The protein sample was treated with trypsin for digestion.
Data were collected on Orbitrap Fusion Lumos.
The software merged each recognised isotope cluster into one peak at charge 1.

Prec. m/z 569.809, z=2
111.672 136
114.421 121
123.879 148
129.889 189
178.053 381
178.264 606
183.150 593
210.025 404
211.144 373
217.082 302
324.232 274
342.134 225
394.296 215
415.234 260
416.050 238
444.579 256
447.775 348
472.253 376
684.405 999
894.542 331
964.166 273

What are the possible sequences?
  DEPIIVGPGNK (0.99)

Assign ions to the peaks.
  684.405 y7
  183.150 internal PI-CO
  472.253 y5
  211.144 internal PI
  447.775 y9²⁺
  894.542 y9
  217.082 a2
  415.234 y4
  342.134 b3

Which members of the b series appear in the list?
b3.

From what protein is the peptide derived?
Serine/threonine-protein kinase PITSLRE (Pitslre, Q9VPC0), residues 897 to 907.

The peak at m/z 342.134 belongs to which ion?
The ion b3 gives the peak at m/z 342.134; it corresponds to the first 3 residues (DEP), charge 1+.

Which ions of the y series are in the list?
y4, y5, y7 and y9.